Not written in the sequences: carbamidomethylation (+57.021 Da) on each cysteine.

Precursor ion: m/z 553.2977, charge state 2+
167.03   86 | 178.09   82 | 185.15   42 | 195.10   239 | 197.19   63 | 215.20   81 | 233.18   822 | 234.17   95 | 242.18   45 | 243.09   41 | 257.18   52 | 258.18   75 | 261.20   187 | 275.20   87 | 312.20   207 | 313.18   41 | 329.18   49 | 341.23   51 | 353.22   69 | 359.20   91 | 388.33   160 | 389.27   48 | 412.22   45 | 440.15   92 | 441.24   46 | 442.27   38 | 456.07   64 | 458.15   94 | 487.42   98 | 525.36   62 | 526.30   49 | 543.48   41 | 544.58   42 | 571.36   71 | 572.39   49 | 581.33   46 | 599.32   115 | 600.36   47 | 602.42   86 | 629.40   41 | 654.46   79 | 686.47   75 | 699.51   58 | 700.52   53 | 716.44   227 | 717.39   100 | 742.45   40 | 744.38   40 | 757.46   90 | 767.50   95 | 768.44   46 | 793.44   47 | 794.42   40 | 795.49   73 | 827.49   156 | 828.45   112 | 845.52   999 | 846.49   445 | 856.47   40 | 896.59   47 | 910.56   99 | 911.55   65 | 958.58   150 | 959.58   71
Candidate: FIENDVLQK
Conf.: almost certain
Alternative assignments: nothing close
PTMs: none
Chemical formula: C50H80N12O16
Matched intensity: 54%
Backbone bonds with an ion: 8 of 8
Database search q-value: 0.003
Residues whose order the peaks leave open: none
Explained peaks:
- a2, 233.18
- y2-H2O, 257.18
- y2-NH3, 258.18
- b2, 261.20
- y2, 275.20
- y3, 388.33
- y3 isotope, 389.27
- y4, 487.42
- y5, 602.42
- y6-NH3, 699.51
- y6, 716.44
- y6 isotope, 717.39
- y7-H2O, 827.49
- y7, 845.52
- y7 isotope, 846.49
- y8, 958.58
- b8, 959.58

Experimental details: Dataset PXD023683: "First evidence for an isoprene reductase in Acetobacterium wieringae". The sample: organism: enrichment culture (Acetobacterium wieringae and Comamonas sp.); material: cells; medium: H2/bicarbonate minimal medium; treatment: isoprene; time: 10 days. Proteins were cut into peptides with trypsin. Fragmentation: HCD; instrument: Orbitrap Fusion Lumos. Fragment m/z values are accurate only to about 0.5.